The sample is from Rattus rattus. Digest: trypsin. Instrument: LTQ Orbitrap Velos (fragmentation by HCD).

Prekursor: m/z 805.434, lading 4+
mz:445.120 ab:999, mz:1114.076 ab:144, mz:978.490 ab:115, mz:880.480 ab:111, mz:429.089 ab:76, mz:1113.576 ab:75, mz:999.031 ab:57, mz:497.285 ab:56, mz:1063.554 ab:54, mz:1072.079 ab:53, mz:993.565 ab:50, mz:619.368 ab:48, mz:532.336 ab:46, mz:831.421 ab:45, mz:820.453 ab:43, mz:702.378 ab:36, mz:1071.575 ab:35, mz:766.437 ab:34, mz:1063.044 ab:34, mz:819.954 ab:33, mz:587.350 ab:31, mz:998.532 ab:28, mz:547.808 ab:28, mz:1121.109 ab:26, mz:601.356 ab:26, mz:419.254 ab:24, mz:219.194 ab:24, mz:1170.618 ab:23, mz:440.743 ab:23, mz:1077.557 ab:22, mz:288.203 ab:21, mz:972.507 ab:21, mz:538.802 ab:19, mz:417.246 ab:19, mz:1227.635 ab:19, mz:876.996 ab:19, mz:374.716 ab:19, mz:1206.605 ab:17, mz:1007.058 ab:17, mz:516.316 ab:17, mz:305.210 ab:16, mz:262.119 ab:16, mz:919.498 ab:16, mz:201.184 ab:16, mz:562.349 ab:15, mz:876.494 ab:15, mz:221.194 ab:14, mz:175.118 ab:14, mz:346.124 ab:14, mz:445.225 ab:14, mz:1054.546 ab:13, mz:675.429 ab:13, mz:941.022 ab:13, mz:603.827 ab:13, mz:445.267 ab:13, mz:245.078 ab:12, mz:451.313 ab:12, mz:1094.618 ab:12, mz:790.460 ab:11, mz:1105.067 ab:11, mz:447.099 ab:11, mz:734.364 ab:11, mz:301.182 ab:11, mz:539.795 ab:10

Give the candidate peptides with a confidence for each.
(+304.21)-NLSFNITEDELK(+304.21)EVFEDAVEIR
Estimated confidence: 99%

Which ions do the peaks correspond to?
{"y16++ 13C": 1114.076, "y8": 978.490, "b5": 880.480, "y16++": 1113.576, "y14++ 13C": 999.031, "y15++ 13C": 1063.554, "b13++ 13C": 1072.079, "b6": 993.565, "b3": 619.368, "b2": 532.336, "y7": 831.421, "y11++ 13C": 820.453, "y6": 702.378, "b13++": 1071.575, "b4": 766.437, "y15++": 1063.044, "y11++": 819.954, "y5": 587.350, "y14++": 998.532, "b14++": 1121.109, "b3-H2O": 601.356, "b1": 419.254, "y9": 1077.557, "y2": 288.203, "y3": 417.246, "y12++ 13C": 876.996, "y10": 1206.605, "b12++": 1007.058, "y4": 516.316, "tag ion": 305.210, "y12++": 876.494, "y1": 175.118, "TED internal": 346.124, "y15-NH3++": 1054.546, "ELK(+304.21) internal": 675.429, "y13++": 941.022, "b7": 1094.618, "DELK(+304.21) internal": 790.460, "y16-NH3++": 1105.067}

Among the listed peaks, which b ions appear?
b1, b2, b3, b4, b5, b6, b7, b12, b13 and b14.

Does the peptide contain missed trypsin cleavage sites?
1: after K12.

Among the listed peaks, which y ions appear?
y1, y2, y3, y4, y5, y6, y7, y8, y9, y10, y11, y12, y13, y14, y15 and y16.